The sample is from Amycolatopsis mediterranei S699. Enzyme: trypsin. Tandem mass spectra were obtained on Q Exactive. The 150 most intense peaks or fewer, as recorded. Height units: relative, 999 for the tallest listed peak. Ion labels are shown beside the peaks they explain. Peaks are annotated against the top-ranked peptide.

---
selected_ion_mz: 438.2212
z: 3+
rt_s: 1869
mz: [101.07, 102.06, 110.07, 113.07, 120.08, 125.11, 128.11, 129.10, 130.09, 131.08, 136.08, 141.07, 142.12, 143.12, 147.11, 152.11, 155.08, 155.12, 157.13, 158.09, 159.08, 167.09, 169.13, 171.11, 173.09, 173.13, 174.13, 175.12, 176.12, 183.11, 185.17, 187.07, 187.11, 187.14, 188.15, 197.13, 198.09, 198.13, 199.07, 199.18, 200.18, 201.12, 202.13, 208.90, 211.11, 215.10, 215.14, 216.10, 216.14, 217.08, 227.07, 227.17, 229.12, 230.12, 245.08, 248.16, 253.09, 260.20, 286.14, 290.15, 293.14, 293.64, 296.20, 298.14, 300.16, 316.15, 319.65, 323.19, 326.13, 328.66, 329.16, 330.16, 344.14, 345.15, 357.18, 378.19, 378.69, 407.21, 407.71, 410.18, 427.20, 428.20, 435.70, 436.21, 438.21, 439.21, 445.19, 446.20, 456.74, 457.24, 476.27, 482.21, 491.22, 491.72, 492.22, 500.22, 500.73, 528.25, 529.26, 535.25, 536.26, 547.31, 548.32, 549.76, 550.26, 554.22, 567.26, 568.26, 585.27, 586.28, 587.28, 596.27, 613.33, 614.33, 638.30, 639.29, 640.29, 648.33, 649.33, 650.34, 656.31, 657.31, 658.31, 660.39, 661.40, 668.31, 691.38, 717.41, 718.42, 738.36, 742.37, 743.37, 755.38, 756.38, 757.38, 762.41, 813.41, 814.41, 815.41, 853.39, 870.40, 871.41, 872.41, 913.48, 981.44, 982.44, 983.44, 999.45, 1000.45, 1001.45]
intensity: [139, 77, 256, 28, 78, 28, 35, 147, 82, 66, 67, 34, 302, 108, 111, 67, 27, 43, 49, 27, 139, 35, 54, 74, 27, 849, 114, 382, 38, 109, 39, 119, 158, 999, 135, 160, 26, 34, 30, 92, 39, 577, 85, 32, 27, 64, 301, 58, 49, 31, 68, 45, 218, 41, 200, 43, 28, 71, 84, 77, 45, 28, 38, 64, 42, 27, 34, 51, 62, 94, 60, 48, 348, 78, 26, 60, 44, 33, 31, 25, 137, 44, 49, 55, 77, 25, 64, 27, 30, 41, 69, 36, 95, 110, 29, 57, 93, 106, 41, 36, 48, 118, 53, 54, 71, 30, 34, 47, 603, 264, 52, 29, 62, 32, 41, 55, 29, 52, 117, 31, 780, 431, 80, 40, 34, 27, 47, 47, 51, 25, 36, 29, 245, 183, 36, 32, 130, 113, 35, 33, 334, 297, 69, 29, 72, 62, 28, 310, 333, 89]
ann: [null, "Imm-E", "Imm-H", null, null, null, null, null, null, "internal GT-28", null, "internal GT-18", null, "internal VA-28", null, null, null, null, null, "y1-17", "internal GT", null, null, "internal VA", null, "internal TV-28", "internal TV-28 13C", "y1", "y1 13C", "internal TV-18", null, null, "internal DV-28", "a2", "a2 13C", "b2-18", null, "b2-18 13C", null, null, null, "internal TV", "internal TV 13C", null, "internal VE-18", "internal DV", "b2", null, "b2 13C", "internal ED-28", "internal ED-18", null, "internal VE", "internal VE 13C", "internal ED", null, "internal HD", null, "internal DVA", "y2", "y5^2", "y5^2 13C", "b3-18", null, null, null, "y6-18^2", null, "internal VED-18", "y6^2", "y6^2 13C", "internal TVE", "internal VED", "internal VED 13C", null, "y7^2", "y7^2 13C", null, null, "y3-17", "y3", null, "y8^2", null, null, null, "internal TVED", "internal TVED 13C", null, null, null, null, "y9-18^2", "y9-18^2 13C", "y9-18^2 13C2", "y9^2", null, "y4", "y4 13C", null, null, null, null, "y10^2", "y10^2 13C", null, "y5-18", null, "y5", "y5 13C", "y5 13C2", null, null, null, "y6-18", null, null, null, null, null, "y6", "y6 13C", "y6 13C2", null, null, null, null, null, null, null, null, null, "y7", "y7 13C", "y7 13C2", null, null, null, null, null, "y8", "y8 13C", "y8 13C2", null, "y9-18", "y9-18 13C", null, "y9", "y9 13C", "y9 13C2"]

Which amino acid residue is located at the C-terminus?
Arginine [R].

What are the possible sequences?
ITVEDVAGTHDR
Confidence: 0.99

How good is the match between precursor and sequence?
The calculated value is m/z 438.2212, and the resulting error is -0.1 ppm.

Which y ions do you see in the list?
y1, y2, y3, y4, y5, y6, y7, y8, y9 and y10.